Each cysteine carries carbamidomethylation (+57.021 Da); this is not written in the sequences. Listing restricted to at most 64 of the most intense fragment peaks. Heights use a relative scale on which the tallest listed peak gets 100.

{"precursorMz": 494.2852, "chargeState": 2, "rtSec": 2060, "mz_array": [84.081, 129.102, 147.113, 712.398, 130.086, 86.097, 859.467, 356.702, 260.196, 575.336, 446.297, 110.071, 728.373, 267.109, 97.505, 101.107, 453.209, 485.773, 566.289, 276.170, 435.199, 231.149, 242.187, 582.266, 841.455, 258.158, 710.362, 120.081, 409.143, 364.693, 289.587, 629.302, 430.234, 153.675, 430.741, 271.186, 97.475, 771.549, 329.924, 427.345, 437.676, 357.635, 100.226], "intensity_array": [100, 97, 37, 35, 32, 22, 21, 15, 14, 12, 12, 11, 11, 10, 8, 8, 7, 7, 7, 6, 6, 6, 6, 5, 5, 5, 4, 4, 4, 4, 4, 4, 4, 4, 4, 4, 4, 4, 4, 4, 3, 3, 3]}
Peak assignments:
imm. K-NH3 84.08
imm. L/I 86.10
a(1) 101.11
imm. H 110.07
imm. F 120.08
y(1)-H2O 129.10
y(1)-NH3 130.09
y(1) 147.11
y(2)-H2O 242.19
b(2)-H2O 258.16
y(2) 260.20
internal-HE 267.11
b(2) 276.17
y(6)^2 356.70
b(6)^2 364.69
y(7)^2 430.23
y(4) 446.30
internal-HESV 453.21
parent-NH3^2 485.77
y(5) 575.34
b(5) 629.30
b(6)-H2O 710.36
y(6) 712.40
b(6) 728.37
b(7) 841.46
y(7) 859.47
Interpretation: KFHESVLK (confidence 0.99)
Mods: none
Precursor error: +0.9 ppm
Measured neutral mass: 986.556 Da
Order not fixed by the main ion series: none

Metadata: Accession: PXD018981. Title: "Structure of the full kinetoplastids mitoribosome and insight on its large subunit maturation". Species listed for the study: Leishmania tarentolae and Trypanosoma cruzi cruzi. The sample was digested using trypsin. Acquisition instrument: Q Exactive.